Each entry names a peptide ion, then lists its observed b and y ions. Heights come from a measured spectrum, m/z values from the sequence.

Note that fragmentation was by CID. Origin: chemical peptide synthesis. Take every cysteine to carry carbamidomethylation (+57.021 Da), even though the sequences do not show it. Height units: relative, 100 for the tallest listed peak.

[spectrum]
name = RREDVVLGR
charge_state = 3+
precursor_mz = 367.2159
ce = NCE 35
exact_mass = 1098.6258
|MZ|intensity|Annotation|
|---:|---:|---:|
|157.108|2|b2^2+|
|175.119|2|y1|
|221.630|4|b3^2+|
|232.140|3|y2|
|279.143|100|b4^2+|
|313.210|1|b2|
|328.677|3|b5^2+|
|345.224|9|y3|
|378.212|2|b6^2+|
|434.754|3|b7^2+|
|444.293|7|y4|
|463.264|4|b8^2+|
|472.270|5|y8^2+|
|543.361|36|y5|

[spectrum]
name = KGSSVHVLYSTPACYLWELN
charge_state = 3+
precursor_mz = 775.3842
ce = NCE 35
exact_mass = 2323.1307
|MZ|intensity|Annotation|
|---:|---:|---:|
|246.145|2|y2|
|298.661|2|b6^2+|
|348.195|2|b7^2+|
|375.187|3|y3|
|404.737|5|b8^2+|
|486.269|7|b9^2+|
|529.785|4|b10^2+|
|561.267|6|y4|
|580.309|20|b11^2+|
|596.315|2|b6|
|628.835|2|b12^2+|
|664.354|12|b13^2+|
|674.351|4|y5|
|695.383|5|b7|
|744.369|22|b14^2+|
|808.468|3|b8|
|825.901|31|b15^2+|
|837.414|4|y6|
|882.443|96|b16^2+|
|933.448|2|y15^2+|
|971.531|2|b9|
|975.483|81|b17^2+|
|982.982|1|y16^2+|
|997.445|4|y7|
|1040.004|100|b18^2+|
|1068.482|2|y8|
|1070.014|1|y18^2+|
|1096.546|43|b19^2+|
|1098.525|3|y19^2+|
|1159.611|1|b11|
|1165.535|8|y9|

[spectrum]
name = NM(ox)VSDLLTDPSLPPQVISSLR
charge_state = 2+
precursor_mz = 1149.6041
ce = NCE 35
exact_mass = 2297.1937
|MZ|intensity|Annotation|
|---:|---:|---:|
|462.267|3|y4|
|563.213|2|b5|
|575.351|2|y5|
|674.420|2|y6|
|676.297|3|b6|
|789.381|8|b7|
|890.429|5|b8|
|899.531|3|y8|
|969.531|3|y18^2+|
|996.584|100|y9|
|1005.456|21|b9|
|1019.065|2|y19^2+|
|1092.583|3|y20^2+|
|1102.509|2|b10|
|1109.668|8|y10|
|1189.541|3|b11|
|1196.700|2|y11|
|1293.753|53|y12|
|1302.625|42|b12|
|1408.779|12|y13|
|1509.827|13|y14|
|1622.911|6|y15|
|1735.995|2|y16|
|1836.941|2|b17|
|1851.022|1|y17|

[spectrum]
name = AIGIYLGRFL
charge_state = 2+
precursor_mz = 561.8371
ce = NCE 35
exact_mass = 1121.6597
|MZ|intensity|Annotation|
|---:|---:|---:|
|185.128|6|b2|
|242.150|14|b3|
|279.170|16|y2|
|303.192|2|y5^2+|
|355.234|26|b4|
|384.724|5|y6^2+|
|422.756|30|b8^2+|
|435.271|12|y3|
|441.266|3|y7^2+|
|469.777|8|y8^2+|
|492.293|67|y4|
|496.290|21|b9^2+|
|518.297|39|b5|
|526.319|7|y9^2+|
|605.377|31|y5|
|631.381|38|b6|
|688.403|6|b7|
|768.440|100|y6|
|844.504|24|b8|
|881.524|4|y7|
|938.546|30|y8|
|991.572|7|b9|

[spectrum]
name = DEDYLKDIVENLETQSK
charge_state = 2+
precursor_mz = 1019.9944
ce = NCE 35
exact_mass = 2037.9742
|MZ|intensity|Annotation|
|---:|---:|---:|
|360.104|17|b3|
|362.203|4|y3|
|463.251|22|y4|
|474.735|1|y8^2+|
|523.167|15|b4|
|524.269|5|y9^2+|
|580.812|1|y10^2+|
|592.294|15|y5|
|636.251|18|b5|
|638.325|2|y11^2+|
|667.809|2|b11^2+|
|702.372|17|y12^2+|
|705.378|15|y6|
|724.351|6|b12^2+|
|758.914|7|y13^2+|
|764.346|9|b6|
|819.421|41|y7|
|839.396|6|b14^2+|
|840.446|45|y14^2+|
|879.373|29|b7|
|897.960|21|y15^2+|
|903.426|15|b15^2+|
|946.942|7|b16^2+|
|948.463|59|y8|
|962.481|65|y16^2+|
|992.457|42|b8|
|1047.532|74|y9|
|1091.526|24|b9|
|1160.616|40|y10|
|1220.568|14|b10|
|1275.643|100|y11|
|1334.611|10|b11|
|1403.738|50|y12|
|1447.695|12|b12|
|1516.822|12|y13|
|1576.738|13|b13|
|1677.785|3|b14|
|1679.885|1|y14|
|1794.912|2|y15|
|1805.844|5|b15|
|1892.876|2|b16|

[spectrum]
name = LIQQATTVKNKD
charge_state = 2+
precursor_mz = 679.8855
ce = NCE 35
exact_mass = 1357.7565
|MZ|intensity|Annotation|
|---:|---:|---:|
|227.175|19|b2|
|262.140|17|y2|
|352.701|4|y6^2+|
|355.234|33|b3|
|376.183|44|y3|
|483.293|40|b4|
|492.298|10|b9^2+|
|504.278|100|y4|
|549.319|79|b10^2+|
|554.330|62|b5|
|566.801|96|y10^2+|
|603.346|44|y5|
|613.367|67|b11^2+|
|623.344|35|y11^2+|
|655.377|25|b6|
|704.394|48|y6|
|756.425|10|b7|
|805.441|96|y7|
|855.493|42|b8|
|876.479|85|y8|
|983.588|8|b9|
|1004.537|48|y9|
|1097.631|46|b10|
|1132.596|31|y10|

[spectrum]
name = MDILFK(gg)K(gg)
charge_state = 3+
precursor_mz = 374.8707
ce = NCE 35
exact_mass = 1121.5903
|MZ|intensity|Annotation|
|---:|---:|---:|
|131.081|1|y1^2+|
|247.075|19|b2|
|252.150|28|y2^2+|
|261.156|100|y1|
|325.685|25|y3^2+|
|360.159|48|b3|
|382.227|6|y4^2+|
|431.728|10|b6^2+|
|438.769|14|y5^2+|
|473.243|28|b4|
|496.282|27|y6^2+|
|503.294|47|y2|
|620.311|16|b5|
|650.362|13|y3|
|763.446|6|y4|

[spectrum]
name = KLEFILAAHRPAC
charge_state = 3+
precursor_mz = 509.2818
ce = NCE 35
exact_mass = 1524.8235
|MZ|intensity|Annotation|
|---:|---:|---:|
|179.048|4|y1|
|320.653|16|y5^2+|
|347.138|8|y3|
|356.171|11|y6^2+|
|372.736|2|b6^2+|
|391.690|12|y7^2+|
|408.255|3|b7^2+|
|448.232|7|y8^2+|
|503.239|54|y4|
|504.774|2|y9^2+|
|578.308|15|y10^2+|
|590.353|9|b10^2+|
|631.381|9|b5|
|640.298|27|y5|
|642.830|57|y11^2+|
|674.398|14|b12^2+|
|699.372|100|y12^2+|
|711.336|13|y6|
|744.465|8|b6|
|782.373|13|y7|
|815.503|7|b7|
|886.540|6|b8|
|895.457|3|y8|